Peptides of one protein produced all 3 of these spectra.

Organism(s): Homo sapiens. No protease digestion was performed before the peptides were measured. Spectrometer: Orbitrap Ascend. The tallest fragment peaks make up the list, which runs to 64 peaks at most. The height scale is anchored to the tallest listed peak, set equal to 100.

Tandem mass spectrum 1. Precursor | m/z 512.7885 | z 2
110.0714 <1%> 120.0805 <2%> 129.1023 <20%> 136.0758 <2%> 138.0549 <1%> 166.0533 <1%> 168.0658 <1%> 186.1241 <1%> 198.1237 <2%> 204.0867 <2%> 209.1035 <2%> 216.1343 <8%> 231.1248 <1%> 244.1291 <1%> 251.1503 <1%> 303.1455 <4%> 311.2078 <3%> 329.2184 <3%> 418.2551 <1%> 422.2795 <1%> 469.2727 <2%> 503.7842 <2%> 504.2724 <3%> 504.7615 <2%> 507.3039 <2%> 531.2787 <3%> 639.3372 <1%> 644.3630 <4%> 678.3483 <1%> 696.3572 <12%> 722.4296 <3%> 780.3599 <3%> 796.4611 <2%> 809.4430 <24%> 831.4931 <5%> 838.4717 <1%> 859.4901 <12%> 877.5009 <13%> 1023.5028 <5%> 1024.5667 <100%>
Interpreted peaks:
m/z 110.07: imm H
m/z 120.08: imm F
m/z 198.12: b_2-H2O
m/z 216.13: b_2
m/z 303.15: y_2
m/z 311.21: b_3-H2O
m/z 329.22: b_3
m/z 469.27: y_8^2+
m/z 503.78: p-H2O^2+
m/z 504.27: p-NH3^2+
m/z 639.34: y_5
m/z 696.36: y_6
m/z 722.43: b_7
m/z 809.44: y_7
m/z 831.49: a_8
m/z 859.49: b_8
m/z 1024.57: p
Possible sequences:
* SKLGKHAHF 99%

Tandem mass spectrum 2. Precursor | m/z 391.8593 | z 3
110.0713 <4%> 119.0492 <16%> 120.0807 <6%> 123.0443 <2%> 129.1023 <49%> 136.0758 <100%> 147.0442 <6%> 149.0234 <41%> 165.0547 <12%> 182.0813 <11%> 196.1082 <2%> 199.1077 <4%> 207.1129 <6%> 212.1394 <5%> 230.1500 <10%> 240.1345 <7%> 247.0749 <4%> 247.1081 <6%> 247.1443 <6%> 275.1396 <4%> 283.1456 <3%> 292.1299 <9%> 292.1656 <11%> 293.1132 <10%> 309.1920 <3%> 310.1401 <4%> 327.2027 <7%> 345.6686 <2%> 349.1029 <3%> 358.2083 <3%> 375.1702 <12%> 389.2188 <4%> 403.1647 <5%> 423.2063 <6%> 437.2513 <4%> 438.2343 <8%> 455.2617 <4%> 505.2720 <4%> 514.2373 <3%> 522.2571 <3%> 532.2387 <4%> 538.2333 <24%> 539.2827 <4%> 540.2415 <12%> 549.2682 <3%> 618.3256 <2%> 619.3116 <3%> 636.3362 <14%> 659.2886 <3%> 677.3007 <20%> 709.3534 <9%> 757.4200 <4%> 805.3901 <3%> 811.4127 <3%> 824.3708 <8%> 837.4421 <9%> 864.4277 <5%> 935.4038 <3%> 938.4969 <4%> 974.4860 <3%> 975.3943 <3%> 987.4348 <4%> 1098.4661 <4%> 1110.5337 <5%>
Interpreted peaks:
m/z 136.08: imm Y
m/z 182.08: y_1
m/z 275.14: b_2-NH3
m/z 292.13: y_2-H2O
m/z 292.17: b_2
m/z 293.11: y_2-NH3
m/z 309.19: internal-PTK-H2O
m/z 310.14: y_2
m/z 327.20: internal-PTK
m/z 358.21: internal-TKQ
m/z 375.17: internal-KMD
m/z 423.21: b_3
m/z 438.23: y_3
m/z 455.26: internal-PTKQ
m/z 522.26: y_4-NH3
m/z 538.23: b_4
m/z 539.28: y_4
m/z 618.33: y_5-H2O
m/z 619.31: y_5-NH3
m/z 636.34: y_5
m/z 864.43: b_7
m/z 974.49: b_8-H2O
Possible sequences:
* YKMDPTKQY 98%

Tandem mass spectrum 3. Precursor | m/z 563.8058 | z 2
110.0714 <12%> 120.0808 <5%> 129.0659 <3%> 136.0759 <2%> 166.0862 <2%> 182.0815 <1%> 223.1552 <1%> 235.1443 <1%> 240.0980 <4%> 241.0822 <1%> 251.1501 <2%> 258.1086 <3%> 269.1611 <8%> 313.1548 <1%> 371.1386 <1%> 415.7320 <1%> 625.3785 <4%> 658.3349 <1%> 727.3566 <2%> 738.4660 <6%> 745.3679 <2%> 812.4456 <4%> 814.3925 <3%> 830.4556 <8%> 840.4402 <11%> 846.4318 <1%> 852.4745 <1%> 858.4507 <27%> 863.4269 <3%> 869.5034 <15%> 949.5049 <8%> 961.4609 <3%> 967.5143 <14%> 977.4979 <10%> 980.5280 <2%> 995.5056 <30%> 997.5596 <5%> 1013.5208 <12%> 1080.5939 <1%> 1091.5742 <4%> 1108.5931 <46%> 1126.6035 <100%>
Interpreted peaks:
m/z 110.07: imm H
m/z 235.14: y_4^2+
m/z 240.10: b_2-H2O
m/z 241.08: b_2-NH3
m/z 251.15: y_2-H2O
m/z 258.11: b_2
m/z 269.16: y_2
m/z 371.14: b_3-H2O
m/z 625.38: y_5
m/z 658.33: b_5
m/z 727.36: b_6-H2O
m/z 738.47: y_6
m/z 745.37: b_6
m/z 830.46: a_7
m/z 840.44: b_7-H2O
m/z 852.47: y_7-NH3
m/z 858.45: b_7
m/z 869.50: y_7
m/z 967.51: a_8
m/z 977.50: b_8-H2O
m/z 980.53: y_8-NH3
m/z 995.51: b_8
m/z 997.56: y_8
m/z 1126.60: p
Possible sequences:
* EQMLRSLHL 99%

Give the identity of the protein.
Unconventional myosin-Id (MYO1D, O94832).

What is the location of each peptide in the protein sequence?
EQMLRSLHL (213-221), SKLGKHAHF (477-485), YKMDPTKQY (885-893).

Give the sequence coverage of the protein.
Covered: 27 of 1006 residues = 3%.